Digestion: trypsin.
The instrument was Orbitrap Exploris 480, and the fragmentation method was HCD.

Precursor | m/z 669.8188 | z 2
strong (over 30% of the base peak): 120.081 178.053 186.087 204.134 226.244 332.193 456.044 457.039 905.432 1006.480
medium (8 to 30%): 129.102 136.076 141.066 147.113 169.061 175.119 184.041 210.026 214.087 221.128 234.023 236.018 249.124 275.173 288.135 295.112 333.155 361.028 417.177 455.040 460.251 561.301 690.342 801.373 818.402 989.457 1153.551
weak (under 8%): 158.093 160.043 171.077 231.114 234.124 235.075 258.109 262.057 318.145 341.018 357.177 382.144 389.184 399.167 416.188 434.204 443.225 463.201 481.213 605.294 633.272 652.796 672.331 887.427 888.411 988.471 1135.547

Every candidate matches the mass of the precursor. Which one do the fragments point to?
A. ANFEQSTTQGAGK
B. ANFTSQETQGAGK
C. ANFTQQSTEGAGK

Answer: B (ANFTSQETQGAGK).

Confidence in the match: very high
Explained peaks: 147.113 y1+ +K, 204.134 y2+ +G, 275.173 y3+ +A, 332.193 y4+ +G, 460.251 y5+ +Q, 561.301 y6+ +T, 690.342 y7+ +E, 818.402 y8+ +Q, 905.432 y9+ +S, 1006.480 y10+ +T, 1153.551 y11+ +F, 186.087 b2+ +AN, 333.155 b3+ +F, 434.204 b4+ +T, 129.102 y1-H2O+, 443.225 y5-NH3+, 672.331 y7-H2O+, 801.373 y8-NH3+, 887.427 y9-H2O+, 888.411 y9-NH3+, 988.471 y10-H2O+, 989.457 y10-NH3+, 1135.547 y11-H2O+, 169.061 b2-NH3+, 416.188 b4-H2O+, 417.177 b4-NH3+, 158.093 a2+, 221.128 int. FT-CO, 231.114 int. FT-H2O, 249.124 int. FT, 258.109 int. QE, 120.081 immonium F